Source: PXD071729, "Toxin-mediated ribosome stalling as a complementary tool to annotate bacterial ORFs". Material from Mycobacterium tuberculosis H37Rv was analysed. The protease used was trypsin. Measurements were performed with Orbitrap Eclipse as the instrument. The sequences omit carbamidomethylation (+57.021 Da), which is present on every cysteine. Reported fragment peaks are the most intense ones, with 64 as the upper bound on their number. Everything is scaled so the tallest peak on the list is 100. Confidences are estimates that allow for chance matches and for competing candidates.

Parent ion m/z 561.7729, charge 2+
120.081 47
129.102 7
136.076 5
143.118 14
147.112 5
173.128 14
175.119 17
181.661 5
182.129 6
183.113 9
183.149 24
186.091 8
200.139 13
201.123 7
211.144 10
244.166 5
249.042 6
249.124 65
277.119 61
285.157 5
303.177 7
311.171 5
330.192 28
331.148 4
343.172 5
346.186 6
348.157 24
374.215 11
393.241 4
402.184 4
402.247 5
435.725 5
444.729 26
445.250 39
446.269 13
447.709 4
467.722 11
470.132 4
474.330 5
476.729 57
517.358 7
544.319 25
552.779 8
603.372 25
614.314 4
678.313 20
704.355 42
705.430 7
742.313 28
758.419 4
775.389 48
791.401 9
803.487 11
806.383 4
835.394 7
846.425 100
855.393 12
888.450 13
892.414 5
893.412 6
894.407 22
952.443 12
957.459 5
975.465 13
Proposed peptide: FEAACVAAGAR
Estimated probability: 99%
Elemental formula: C47H75N15O15S
Monoisotopic mass: 1121.5288 Da
Error: +2.2 ppm
Share of listed intensity explained: 49%
Order taken from the database: G9-A10
What each peak is: 120.081: Imm-F, 175.119: y1, 249.124: a2, 277.119: b2, 303.177: y3, 348.157: b3, 374.215: y4, 402.184: AACV internal, 445.250: y5, 544.319: y6, 704.355: y7, 775.389: y8, 846.425: y9, 957.459: y10-18, 975.465: y10